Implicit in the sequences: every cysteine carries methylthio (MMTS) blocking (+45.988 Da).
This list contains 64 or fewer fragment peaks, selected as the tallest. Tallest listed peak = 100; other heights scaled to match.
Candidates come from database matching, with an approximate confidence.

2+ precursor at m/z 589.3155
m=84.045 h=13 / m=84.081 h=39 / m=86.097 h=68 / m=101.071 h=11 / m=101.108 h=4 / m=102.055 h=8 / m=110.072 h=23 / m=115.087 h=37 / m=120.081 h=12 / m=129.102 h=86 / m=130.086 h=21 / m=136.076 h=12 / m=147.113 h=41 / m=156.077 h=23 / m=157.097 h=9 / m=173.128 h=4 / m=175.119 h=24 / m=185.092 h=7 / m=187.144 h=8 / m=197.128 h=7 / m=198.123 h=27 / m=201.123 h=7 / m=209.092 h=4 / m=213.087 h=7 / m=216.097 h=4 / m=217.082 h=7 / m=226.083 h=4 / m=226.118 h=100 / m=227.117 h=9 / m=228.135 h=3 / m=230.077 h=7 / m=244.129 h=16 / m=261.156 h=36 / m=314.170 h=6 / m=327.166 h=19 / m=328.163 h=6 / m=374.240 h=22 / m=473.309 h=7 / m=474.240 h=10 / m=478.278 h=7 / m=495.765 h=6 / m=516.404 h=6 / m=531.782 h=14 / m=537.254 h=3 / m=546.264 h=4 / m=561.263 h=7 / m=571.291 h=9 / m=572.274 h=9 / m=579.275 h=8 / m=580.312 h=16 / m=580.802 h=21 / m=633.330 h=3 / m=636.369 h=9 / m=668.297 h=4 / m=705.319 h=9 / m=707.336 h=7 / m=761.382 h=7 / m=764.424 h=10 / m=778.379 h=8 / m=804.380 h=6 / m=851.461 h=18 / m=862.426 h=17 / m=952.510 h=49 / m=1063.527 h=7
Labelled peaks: y1 +K 147.113; y2 +N 261.156; y3 +L 374.240; y4 +V 473.309; y5 +Y 636.369; y7 +GA 764.424; y8 +S 851.461; y9 +T 952.510; b2 +PQ 226.118; b3 +T 327.166; b7 705.319; b8 +V 804.380; y1-H2O 129.102; y1-NH3 130.086; y2-NH3 244.129; y10-H2O++ 531.782; b2-NH3 209.092; a2 198.123; precursor-H2O++ 580.312; precursor-NH3++ 580.802; internal-SGA 216.097; internal-LN 228.135; imm. Q-NH3 84.045; imm. K-NH3 84.081; imm. L/I 86.097; imm. Q 101.071; imm. K 101.108; imm. Y 136.076
Leading candidate: PQTSGAYVLNK
Confidence: very strong
Alternatives: -
Modified residues: none
Elemental formula: C52H84N14O17
Calculated mass: 1176.6139 Da
Precursor mass error: +2.2 ppm
Matched intensity: 67%
Backbone bonds with an ion: 8 of 10
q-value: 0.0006
Source protein: RNA-binding protein 27 (RBM27, Q9P2N5)
Measured neutral mass: 1176.616 Da
Order taken from the database: P1-Q2, G5-A6

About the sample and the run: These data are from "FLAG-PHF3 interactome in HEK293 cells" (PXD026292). The sample comes from Homo sapiens. Experimental condition: strain: HEK293T; material: cells (anti-FLAG immunoprecipitate); time: 48 h after transfection. Protein digestion was performed with trypsin. Fragment spectra were generated by HCD and measured on Q Exactive.